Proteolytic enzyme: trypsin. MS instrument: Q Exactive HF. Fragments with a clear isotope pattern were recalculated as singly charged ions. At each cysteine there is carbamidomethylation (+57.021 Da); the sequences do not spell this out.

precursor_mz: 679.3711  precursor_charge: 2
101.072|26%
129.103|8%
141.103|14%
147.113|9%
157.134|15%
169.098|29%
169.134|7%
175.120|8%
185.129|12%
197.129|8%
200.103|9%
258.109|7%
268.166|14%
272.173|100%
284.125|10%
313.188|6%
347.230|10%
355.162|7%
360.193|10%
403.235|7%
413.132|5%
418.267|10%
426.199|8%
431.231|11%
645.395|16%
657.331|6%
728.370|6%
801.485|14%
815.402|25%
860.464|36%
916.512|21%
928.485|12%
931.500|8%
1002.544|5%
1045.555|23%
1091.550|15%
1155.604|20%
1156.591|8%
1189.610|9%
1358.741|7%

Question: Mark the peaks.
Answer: y1 147.11 | y3 347.23 | y4 418.27 | y6 645.40 | y8 801.49 | y9 916.51 | y10 1045.56 | b2 185.13 | b3 313.19 | y1-H2O 129.10 | y11-H2O 1155.60 | y11-NH3 1156.59 | a2 157.13 | immonium Q 101.07

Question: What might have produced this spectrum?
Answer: LAQEN[Deamidated]GVNLATVK
Estimated confidence: 99%

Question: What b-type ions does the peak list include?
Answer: b2 and b3.

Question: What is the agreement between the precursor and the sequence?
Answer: The theoretical value, m/z 679.3697, yields a relative error of +2.0 ppm.